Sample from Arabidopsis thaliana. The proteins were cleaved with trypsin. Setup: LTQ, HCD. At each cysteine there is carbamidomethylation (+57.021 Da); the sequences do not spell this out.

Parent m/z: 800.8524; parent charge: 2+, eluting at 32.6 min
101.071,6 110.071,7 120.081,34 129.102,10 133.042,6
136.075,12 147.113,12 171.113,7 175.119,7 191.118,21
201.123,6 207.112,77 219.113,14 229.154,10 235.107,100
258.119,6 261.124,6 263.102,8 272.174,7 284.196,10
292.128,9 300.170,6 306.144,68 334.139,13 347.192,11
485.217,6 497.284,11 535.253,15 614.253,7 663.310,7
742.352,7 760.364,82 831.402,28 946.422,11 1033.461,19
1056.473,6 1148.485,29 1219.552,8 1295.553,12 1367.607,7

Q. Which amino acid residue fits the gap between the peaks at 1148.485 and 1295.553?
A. The residue mass of phenylalanine (F) is 147.068, which matches the gap of 147.068.

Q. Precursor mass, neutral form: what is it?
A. It comes to 1599.690 Da, via (m/z − 1.00728) × 2.

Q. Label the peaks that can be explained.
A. y1 (147.113); y3 (347.192); y5 (535.253); y7 (663.310); y8 (760.364); y9 (831.402); y10 (946.422); y11 (1033.461); y12 (1148.485); y13 (1295.553); b2 (235.107); b3 (306.144); y1-H2O (129.102); y8-H2O (742.352); a2 (207.112); int. FA-CO (191.118); int. FA (219.113); int. FD (263.102); int. AFD (334.139); int. PGAGMA (485.217); immonium F (120.081)

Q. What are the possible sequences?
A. SFAFDSDAPGAGMAEK
P(correct): 0.99

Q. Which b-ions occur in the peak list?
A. b2 and b3.

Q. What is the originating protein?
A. Magnesium-chelatase subunit ChlH, chloroplastic (CHLH, Q9FNB0), residues 1178 to 1193; number of other genes with the same peptide: 1.

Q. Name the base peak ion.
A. That's b2 at m/z 235.107, in other words the first 2 residues (SF), charge 1+.

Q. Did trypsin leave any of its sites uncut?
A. It has none.